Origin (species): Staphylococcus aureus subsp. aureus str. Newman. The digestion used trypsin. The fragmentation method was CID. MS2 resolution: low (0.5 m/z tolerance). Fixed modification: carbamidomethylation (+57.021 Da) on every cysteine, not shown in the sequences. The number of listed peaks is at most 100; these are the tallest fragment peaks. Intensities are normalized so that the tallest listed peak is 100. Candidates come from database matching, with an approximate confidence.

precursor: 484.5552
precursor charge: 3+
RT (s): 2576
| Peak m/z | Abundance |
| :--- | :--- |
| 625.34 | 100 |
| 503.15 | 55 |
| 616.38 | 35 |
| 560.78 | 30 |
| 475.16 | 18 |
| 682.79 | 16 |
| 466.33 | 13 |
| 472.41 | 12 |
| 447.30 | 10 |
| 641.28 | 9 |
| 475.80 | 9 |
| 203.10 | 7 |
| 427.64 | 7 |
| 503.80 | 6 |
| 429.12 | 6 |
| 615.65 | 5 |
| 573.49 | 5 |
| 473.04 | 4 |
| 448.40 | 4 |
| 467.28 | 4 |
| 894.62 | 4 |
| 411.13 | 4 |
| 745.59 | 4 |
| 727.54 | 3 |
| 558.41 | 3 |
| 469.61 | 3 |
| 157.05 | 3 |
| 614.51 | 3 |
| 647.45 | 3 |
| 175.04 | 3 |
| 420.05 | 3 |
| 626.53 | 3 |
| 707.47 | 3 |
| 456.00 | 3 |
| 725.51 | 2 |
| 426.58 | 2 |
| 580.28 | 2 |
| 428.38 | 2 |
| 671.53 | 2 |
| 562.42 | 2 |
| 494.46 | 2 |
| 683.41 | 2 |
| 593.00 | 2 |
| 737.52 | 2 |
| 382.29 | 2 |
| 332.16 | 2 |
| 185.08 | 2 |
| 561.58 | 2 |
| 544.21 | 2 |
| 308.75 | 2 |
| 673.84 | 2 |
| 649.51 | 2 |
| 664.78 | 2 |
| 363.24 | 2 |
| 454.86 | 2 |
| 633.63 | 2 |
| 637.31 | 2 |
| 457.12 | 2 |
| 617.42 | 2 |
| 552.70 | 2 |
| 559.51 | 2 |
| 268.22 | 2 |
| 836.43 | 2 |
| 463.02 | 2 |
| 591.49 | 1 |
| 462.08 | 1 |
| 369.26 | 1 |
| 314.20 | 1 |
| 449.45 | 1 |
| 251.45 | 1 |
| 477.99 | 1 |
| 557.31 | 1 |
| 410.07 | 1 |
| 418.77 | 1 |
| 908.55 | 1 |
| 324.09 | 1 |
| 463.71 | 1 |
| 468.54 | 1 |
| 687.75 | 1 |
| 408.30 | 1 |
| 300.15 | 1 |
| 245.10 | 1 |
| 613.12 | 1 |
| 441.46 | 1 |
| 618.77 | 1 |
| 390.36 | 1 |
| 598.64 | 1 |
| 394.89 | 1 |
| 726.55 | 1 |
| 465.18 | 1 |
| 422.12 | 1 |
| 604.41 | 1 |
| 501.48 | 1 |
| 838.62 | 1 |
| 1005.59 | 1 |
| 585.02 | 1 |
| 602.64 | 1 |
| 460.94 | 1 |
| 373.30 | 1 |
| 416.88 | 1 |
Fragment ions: y5 at 616.38 | y6 at 745.59 | y8(2+) at 503.15 | y9(2+) at 560.78 | y10(2+) at 625.34 | y11(2+) at 682.79 | b2 at 203.10 | b4 at 447.30 | b6 at 707.47 | b8(2+) at 475.80 | b10(2+) at 593.00 | b4-H2O at 429.12 | b4 13C at 448.40 | y5 13C at 617.42
First choice: SDEDPYENPHIK[Label:13C(6)15N(2)], probability 99%
Modifications: a heavy SILAC label on K12; Elemental formula: C56[13C]6H90N14[15N]2O24; Calculated monoisotopic mass: 1450.6456 Da; Explained intensity: 56%; Bonds covered: 8 of 11; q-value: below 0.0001; From protein: Coproheme decarboxylase (chdC, A6QEP0); Position in protein: 118-129; Species: Staphylococcus aureus; Neutral mass: 1450.644 Da